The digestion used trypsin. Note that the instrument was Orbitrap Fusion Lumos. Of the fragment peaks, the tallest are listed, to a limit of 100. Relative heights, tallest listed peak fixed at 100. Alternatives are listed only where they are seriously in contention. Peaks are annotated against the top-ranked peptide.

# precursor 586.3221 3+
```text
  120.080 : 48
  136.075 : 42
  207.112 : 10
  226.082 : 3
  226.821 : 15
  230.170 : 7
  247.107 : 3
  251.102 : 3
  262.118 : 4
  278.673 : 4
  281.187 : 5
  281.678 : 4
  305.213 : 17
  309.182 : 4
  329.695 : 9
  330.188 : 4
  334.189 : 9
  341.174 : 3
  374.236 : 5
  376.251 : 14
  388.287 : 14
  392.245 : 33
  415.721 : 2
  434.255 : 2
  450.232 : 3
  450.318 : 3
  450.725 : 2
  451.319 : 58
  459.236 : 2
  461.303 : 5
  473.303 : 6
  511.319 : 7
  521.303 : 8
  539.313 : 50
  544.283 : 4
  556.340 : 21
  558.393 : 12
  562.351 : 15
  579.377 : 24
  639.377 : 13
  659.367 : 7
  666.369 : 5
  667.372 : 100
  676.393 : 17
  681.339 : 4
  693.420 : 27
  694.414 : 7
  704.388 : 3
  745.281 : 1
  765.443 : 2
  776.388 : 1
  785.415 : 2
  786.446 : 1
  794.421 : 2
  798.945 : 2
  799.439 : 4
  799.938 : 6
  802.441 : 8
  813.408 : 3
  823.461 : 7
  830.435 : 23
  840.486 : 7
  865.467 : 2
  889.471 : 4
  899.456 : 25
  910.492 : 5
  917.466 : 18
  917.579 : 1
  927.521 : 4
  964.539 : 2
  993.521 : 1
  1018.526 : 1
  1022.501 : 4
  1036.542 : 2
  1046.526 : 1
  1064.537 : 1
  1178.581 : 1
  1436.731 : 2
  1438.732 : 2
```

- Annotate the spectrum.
  120.080: Imm-F, 136.075: Imm-Y, 251.102: int YS, 262.118: int FN, 281.678: y2-NH3(2+), 305.213: whole tag, 392.245: b1, 451.319: y1, 511.319: a2, 521.303: b2-H2O, 539.313: b2, 562.351: y2-NH3, 579.377: y2, 639.377: a3, 667.372: b3, 676.393: y3-NH3, 693.420: y3, 802.441: a4, 813.408: b4-NH3, 823.461: y4-NH3, 830.435: b4, 840.486: y4, 889.471: a5, 899.456: b5-H2O, 910.492: y5-NH3, 917.466: b5, 927.521: y5, 1036.542: a6, 1046.526: b6-H2O, 1064.537: b6, 1178.581: b7

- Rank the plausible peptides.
  1. (tmtpro)-SFQYSFNQK(tmtpro) | secure